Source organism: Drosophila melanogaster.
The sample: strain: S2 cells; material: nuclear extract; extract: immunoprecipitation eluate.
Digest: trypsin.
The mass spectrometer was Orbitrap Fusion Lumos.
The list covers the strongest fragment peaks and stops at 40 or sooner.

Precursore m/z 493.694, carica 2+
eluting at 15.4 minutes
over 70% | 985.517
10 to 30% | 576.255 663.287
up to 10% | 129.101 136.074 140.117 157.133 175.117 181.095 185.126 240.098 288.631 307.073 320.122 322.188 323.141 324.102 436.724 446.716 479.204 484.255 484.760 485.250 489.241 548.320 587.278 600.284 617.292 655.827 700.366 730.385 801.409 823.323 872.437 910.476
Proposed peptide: YC[+57.0215]SPGC[+57.0215]SR - 0.99
Formula: C38H59N13O14S2
Calculated monoisotopic mass: 985.3746 Da
Share of listed intensity explained: 23%
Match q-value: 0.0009
Neutral mass: 985.373 Da
Order not shown by the fragments: G5-S7
Annotated peaks:
175.117,y1
479.204,y4
576.255,y5
288.631,y5++
663.287,y6
823.323,y7
324.102,b2
323.141,y6-H2O++
136.074,Imm-Y